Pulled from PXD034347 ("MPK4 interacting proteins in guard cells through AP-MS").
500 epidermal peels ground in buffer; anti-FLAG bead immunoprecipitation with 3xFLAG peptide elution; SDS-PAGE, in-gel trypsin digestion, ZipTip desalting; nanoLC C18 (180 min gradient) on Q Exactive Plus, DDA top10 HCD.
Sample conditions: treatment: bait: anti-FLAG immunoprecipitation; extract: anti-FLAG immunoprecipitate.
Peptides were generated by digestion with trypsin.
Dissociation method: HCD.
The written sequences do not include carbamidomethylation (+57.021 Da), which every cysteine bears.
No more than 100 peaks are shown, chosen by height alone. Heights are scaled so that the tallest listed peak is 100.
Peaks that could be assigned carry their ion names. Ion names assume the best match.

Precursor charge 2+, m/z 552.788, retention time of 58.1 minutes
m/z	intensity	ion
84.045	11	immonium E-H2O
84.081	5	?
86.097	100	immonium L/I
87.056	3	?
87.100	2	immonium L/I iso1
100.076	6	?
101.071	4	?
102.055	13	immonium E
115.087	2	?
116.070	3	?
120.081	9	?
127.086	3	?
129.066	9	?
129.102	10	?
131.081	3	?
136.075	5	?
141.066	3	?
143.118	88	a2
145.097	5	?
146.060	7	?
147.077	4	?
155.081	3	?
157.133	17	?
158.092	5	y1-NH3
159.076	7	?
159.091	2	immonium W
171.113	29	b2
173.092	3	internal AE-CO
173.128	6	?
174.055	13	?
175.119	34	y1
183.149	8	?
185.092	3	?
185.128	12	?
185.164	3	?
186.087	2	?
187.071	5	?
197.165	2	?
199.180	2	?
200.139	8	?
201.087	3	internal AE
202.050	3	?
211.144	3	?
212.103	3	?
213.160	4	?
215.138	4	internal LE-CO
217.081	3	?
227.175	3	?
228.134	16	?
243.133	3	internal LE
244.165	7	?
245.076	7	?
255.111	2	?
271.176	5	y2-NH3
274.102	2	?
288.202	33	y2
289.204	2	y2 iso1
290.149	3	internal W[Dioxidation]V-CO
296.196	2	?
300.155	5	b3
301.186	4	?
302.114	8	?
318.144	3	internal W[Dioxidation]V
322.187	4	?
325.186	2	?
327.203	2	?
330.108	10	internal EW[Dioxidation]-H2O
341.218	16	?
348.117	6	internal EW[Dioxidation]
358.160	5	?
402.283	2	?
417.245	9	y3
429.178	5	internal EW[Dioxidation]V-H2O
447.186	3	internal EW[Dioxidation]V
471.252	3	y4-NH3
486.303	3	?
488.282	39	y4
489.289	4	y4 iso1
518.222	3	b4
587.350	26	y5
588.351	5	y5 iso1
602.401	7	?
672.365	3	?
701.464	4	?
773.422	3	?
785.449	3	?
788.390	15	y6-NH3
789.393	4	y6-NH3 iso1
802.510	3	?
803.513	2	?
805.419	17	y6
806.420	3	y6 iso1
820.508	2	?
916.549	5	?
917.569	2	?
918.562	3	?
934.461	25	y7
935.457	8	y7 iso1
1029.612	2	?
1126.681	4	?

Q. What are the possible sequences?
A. GLEW[Dioxidation]VAEIR, good

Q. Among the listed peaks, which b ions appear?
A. b2, b3 and b4.

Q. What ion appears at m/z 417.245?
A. The peak at m/z 417.245 comes from y3, that is, the last 3 residues (EIR), charge 1+.